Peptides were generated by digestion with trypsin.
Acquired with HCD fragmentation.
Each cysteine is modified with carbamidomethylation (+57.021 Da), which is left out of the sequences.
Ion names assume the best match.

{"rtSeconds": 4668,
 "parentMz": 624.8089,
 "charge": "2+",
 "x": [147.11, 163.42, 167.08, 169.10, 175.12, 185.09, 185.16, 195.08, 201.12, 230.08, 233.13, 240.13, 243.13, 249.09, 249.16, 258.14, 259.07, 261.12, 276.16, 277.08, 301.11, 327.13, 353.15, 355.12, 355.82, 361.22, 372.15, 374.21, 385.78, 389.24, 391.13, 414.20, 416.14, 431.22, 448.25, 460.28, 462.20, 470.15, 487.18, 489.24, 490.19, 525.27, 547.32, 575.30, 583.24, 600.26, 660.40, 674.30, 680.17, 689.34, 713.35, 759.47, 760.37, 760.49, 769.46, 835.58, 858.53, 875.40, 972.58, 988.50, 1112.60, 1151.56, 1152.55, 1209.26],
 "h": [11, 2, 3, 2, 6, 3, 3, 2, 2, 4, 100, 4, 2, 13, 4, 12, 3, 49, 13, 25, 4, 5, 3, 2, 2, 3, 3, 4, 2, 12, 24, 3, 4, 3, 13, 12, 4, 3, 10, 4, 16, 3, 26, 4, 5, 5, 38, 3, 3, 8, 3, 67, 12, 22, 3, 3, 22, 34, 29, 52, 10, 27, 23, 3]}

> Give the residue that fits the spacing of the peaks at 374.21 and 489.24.
Measured gap 115.03 versus residue mass 115.03: a match to aspartate (D).

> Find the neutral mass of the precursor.
1247.603 Da, where the mass equals 2 times (m/z − 1.00728).

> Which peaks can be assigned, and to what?
147.11 is y1, 230.08 is internal ND, 233.13 is a2, 243.13 is internal IE, 258.14 is y2-H2O, 261.12 is b2, 276.16 is y2, 301.11 is internal DAN, 372.15 is internal ANDA, 374.21 is b3, 389.24 is y3, 414.20 is internal LDAN, 416.14 is internal DAND, 460.28 is y4, 489.24 is b4, 575.30 is y5, 689.34 is y6, 760.37 is y7, 875.40 is y8, 988.50 is y9, 1151.56 is y10

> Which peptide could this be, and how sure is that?
PYLDANDAIEK [confident]

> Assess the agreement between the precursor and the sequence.
The mass error is -0.1 ppm, as the calculated m/z is 624.8090.

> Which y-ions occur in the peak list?
y1, y2, y3, y4, y5, y6, y7, y8, y9 and y10.